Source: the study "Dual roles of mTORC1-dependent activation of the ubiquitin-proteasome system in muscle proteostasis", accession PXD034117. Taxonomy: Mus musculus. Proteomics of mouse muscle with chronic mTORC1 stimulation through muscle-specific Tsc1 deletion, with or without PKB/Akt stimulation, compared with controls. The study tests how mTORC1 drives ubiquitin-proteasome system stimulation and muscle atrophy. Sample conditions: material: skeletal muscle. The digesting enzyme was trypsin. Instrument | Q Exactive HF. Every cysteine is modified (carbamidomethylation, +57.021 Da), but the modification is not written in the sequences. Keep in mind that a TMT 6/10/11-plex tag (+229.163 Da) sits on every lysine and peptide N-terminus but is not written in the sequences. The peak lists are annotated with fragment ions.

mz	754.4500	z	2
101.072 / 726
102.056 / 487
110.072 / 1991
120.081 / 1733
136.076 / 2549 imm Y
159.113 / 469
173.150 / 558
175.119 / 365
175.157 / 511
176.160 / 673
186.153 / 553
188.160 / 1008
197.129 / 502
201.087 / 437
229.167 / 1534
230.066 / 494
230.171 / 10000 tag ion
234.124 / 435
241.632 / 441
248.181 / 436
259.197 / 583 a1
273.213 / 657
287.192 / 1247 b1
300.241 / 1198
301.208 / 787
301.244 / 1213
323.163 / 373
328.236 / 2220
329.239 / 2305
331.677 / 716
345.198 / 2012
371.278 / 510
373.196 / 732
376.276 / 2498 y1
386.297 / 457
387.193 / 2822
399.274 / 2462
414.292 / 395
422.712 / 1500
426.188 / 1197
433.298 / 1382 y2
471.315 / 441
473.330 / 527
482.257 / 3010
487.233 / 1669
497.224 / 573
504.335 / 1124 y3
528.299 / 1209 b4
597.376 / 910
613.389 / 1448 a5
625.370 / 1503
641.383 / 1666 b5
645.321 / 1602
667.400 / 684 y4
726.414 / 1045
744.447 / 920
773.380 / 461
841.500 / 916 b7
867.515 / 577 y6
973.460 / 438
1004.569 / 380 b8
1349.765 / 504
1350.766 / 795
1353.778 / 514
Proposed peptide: GPSGLLSYAGK (very strong)
Modifications: only the fixed ones
Formula: C63[13C]8H116N14[15N]2O19
Share of listed intensity explained: 35%
Cleavages seen: 7 of 10
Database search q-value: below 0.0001
Source protein: NADH-cytochrome b5 reductase 1 (Cyb5r1, Q9DB73)
Location: 148-158
Protein's organism: Mus musculus